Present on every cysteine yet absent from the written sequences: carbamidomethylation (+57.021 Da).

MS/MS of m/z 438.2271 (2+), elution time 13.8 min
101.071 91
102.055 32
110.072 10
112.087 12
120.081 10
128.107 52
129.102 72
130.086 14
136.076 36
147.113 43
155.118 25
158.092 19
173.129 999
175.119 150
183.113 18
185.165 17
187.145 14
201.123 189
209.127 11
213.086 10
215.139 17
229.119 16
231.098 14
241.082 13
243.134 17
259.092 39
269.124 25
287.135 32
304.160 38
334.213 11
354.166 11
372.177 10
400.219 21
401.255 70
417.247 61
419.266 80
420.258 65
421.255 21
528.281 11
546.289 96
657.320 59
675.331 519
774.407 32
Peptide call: TVEEIER, low; or TVEELER, low
Observed mass: 874.440 Da
What each peak is (best match): y1 +R at 175.12, y2 +E at 304.16, y3 +I at 417.25, y4 +E at 546.29, y5 +E at 675.33, y6 +V at 774.41, b2 +TV at 201.12, y1-NH3 at 158.09, y2-NH3 at 287.14, y3-NH3 at 400.22, y4-H2O at 528.28, y5-H2O at 657.32, b2-H2O at 183.11, a2 at 173.13, internal-EI-CO at 215.14, internal-VE at 229.12, internal-EE-CO at 231.10, internal-EE-H2O at 241.08, internal-EI at 243.13, internal-EE at 259.09, internal-EEI-H2O at 354.17, internal-EEI at 372.18, Imm-E at 102.06, Imm-R-NH3 at 112.09

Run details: Proteolysis was carried out with trypsin. The instrument was Q Exactive HF, and the fragmentation method was HCD.